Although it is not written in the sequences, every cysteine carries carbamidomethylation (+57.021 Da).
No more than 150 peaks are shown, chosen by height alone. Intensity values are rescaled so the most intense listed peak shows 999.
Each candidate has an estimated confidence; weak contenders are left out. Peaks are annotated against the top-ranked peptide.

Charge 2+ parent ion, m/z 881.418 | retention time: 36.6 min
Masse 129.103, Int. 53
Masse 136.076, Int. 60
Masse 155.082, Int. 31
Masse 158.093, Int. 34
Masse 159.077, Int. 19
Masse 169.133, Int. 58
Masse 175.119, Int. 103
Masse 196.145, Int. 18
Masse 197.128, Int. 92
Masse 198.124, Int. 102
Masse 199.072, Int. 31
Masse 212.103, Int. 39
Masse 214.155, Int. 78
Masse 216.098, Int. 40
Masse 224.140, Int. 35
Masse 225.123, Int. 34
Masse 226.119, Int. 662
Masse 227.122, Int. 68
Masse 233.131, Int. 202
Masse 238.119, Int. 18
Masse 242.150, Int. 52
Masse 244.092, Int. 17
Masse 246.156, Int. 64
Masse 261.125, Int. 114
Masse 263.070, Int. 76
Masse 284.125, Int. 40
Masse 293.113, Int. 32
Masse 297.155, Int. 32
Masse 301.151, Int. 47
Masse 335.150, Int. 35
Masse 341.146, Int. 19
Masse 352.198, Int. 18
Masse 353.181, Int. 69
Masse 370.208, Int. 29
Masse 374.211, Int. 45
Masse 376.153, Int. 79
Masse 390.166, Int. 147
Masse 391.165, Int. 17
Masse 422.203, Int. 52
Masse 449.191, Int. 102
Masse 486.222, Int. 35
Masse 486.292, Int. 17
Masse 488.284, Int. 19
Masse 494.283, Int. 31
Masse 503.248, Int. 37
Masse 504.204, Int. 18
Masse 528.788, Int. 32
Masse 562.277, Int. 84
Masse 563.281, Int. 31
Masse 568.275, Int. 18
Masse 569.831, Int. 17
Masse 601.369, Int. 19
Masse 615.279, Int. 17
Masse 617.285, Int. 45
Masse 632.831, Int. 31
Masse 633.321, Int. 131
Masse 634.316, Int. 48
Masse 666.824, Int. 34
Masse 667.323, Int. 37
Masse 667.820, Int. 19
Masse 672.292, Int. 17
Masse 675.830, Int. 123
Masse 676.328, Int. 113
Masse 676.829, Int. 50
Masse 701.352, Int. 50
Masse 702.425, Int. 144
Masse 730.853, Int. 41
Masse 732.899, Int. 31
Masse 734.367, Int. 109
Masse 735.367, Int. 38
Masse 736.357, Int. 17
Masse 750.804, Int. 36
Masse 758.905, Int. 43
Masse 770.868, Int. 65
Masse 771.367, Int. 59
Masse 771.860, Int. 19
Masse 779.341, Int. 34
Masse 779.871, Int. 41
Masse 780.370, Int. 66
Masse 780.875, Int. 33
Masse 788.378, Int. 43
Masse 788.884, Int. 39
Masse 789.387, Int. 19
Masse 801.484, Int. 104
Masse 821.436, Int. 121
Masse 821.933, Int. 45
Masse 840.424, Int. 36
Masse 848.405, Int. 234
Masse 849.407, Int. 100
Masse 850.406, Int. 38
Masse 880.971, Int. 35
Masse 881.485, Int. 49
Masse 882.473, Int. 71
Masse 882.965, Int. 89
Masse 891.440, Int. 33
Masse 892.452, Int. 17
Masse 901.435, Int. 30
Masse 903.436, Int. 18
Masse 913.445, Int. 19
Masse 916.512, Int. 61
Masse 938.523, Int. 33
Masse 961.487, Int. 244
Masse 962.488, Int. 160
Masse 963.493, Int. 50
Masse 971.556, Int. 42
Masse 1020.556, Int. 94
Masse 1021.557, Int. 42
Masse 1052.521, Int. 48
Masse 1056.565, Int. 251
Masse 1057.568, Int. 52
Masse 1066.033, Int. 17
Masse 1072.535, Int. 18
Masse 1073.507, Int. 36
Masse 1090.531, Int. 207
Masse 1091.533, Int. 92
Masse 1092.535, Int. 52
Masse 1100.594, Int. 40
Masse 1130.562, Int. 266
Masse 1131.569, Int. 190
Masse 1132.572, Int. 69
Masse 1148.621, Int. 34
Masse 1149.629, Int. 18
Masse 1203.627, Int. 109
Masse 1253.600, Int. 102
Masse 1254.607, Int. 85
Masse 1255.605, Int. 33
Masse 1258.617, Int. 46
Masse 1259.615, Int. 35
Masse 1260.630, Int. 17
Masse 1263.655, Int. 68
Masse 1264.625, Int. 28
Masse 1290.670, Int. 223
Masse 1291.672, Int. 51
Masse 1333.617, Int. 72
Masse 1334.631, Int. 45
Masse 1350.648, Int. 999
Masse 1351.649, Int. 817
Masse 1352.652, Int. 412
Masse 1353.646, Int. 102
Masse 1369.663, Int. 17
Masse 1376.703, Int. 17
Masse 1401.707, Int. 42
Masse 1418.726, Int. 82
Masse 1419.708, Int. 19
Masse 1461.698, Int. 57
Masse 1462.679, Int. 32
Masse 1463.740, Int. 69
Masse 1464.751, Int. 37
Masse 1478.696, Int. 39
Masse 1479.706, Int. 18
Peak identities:
1350.648	y11
1351.649	y11 13C
1352.652	y11 13C2
961.487	y8
848.405	y7
1090.531	y9
962.488	y8 13C
390.166	int(PYE)
633.321	y5
675.830	y11^2
676.328	y11^2 13C
734.367	y6
175.119	y1
449.191	y3
1253.600	y10
1353.646	y11 13C3
849.407	y7 13C
1091.533	y9 13C
1254.607	y10 13C
562.277	y4
1333.617	y11-NH3
780.370	y13-NH3^2 13C
136.076	imm(Y)
1461.698	y12-NH3
1092.535	y9 13C2
676.829	y11^2 13C2
963.493	y8 13C2
1334.631	y11-NH3 13C
788.378	y13^2
730.853	y12-H2O^2
779.871	y13-NH3^2
284.125	b3
788.884	y13^2 13C
1478.696	y12
850.406	y7 13C2
735.367	y6 13C
503.248	int(PYEL)
667.323	y11-NH3^2
1073.507	y9-NH3
335.150	y2
666.824	y11-H2O^2
158.093	y1-NH3
1255.605	y10 13C2
780.875	y13-NH3^2 13C2
297.155	int(APQ)
563.281	y4 13C
667.820	y11-NH3^2 13C
159.077	a2
789.387	y13^2 13C2
1072.535	y9-H2O
1479.706	y12 13C
615.279	int(PQPYE)
672.292	b6
391.165	int(PYE) 13C
Candidates, best first:
1. DAPQPYELNTAINCR (firm)
Chemical formula: C74H116N22O26S
Calculated mass: 1760.8152 Da
Matched intensity: 49%
Cleavages seen: 13 of 14
Protein match: 7SK snRNA methylphosphate capping enzyme (MEPCE, Q7L2J0)

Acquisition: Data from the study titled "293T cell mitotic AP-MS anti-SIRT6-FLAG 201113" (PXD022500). The origin of the sample is Homo sapiens. Recorded for this sample: strain: HEK293T; material: cells; treatment: paclitaxel (mitotic arrest); time: mitosis; medium: DMEM with 10% fetal bovine serum; extract: anti-FLAG immunoprecipitation, in-gel digest. Digestion: trypsin. MS2 spectra: HCD, acquired on Q Exactive HF.